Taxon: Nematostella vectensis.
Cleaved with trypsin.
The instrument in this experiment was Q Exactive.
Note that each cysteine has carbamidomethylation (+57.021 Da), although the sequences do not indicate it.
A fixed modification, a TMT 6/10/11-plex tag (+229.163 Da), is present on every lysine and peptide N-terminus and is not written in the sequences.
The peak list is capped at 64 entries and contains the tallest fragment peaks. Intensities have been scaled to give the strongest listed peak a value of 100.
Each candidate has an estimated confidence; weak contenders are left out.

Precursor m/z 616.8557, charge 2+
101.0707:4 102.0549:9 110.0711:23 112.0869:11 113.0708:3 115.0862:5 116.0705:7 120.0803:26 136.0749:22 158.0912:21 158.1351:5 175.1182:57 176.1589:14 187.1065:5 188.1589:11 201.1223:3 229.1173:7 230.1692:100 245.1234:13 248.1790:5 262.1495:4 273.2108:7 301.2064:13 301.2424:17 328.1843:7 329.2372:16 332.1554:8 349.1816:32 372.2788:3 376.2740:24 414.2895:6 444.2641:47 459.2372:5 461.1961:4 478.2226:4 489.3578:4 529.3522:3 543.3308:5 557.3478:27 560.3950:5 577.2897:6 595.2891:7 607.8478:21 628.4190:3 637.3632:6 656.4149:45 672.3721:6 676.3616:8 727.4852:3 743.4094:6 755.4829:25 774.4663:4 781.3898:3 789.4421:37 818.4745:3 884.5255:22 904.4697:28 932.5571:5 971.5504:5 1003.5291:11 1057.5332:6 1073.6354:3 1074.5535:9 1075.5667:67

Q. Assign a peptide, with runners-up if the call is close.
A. VDIVVESSR
Match probability: 99%
Other possibilities: none in contention

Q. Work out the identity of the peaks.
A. 102.0549 = E immonium, 112.0869 = R-17 immonium, 158.0912 = y1-17, 175.1182 = y1, 201.1223 = int. DI-28, 229.1173 = int. DI, 230.1692 = cleaved tag, 245.1234 = y2-17, 262.1495 = y2, 301.2424 = a1, 328.1843 = int. DIV, 329.2372 = b1, 332.1554 = y3-17, 349.1816 = y3, 444.2641 = b2, 461.1961 = y4-17, 478.2226 = y4, 529.3522 = a3, 557.3478 = b3, 577.2897 = y5, 607.8478 = precursor-18^2, 628.4190 = a4, 656.4149 = b4, 676.3616 = y6, 727.4852 = a5, 755.4829 = b5, 789.4421 = y7, 884.5255 = b6, 904.4697 = y8, 971.5504 = b7

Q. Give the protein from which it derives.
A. K Homology domain-containing protein (NEMVEDRAFT_v1g142990, A7T2D7), residues 116 to 124.

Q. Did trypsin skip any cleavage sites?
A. None present.